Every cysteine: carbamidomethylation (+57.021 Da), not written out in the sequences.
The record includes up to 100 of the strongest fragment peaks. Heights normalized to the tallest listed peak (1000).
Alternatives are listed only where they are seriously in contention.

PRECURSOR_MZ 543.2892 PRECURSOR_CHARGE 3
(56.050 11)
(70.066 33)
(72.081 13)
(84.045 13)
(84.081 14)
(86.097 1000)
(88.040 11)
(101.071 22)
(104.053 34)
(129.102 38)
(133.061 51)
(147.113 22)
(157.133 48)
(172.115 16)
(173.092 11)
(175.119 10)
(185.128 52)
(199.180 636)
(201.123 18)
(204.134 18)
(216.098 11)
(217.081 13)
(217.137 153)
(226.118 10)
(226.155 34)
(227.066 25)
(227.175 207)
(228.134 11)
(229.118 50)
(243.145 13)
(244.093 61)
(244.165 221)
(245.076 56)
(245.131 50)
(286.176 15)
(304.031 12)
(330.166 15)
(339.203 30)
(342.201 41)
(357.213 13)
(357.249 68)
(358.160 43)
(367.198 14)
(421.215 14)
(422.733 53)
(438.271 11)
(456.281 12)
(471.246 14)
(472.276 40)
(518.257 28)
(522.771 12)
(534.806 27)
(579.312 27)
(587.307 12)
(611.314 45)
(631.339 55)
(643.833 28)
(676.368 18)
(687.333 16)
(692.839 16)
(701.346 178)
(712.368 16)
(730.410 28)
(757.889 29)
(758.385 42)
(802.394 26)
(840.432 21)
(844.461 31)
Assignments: 147.113 (y1 +K), 244.165 (y2 +P), 357.249 (y3 +L), 472.276 (y4 +D), 587.307 (y5 +D), 802.394 (y7 +SQ), 522.771 (y9²⁺ +NK), 579.312 (y10²⁺ +L), 643.833 (y11²⁺ +E), 701.346 (y12²⁺ +D), 757.889 (y13²⁺ +L), 227.175 (b2 +LL), 342.201 (b3 +D), 471.246 (b4 +E), 129.102 (y1-H2O), 226.155 (y2-H2O), 199.180 (a2), 201.123 (int LD-CO), 216.098 (int SQ), 217.081 (int DE-CO), 227.066 (int DE-H2O), 228.134 (int LN), 229.118 (int LD), 243.145 (int NK), 244.093 (int QD), 245.076 (int DE), 358.160 (int LDE), 70.066 (immonium P), 84.045 (immonium E-H2O), 84.081 (immonium K-NH3), 86.097 (immonium L/I), 88.040 (immonium D), 101.071 (immonium Q), 758.385 (y13²⁺ iso1)
Proposed peptide: LLDELNKSQDDLPK
Match probability: 0.99
Modified residues: none | Calculated monoisotopic mass: 1626.8465 Da | Precursor mass error: -0.4 ppm | Share of listed intensity explained: 76% | Cleavages seen: 11 of 13 | Taxon: Cryptococcus neoformans

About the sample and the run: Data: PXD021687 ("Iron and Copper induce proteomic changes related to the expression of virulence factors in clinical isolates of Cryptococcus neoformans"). The biological material was derived from Cryptococcus neoformans VNI. Experimental condition: strain: clinical isolate 2807 (VNI); material: cytoplasmic protein extract of yeast cells; medium: minimal medium. Digestion of the proteins employed trypsin. The peptides were measured on Q Exactive HF.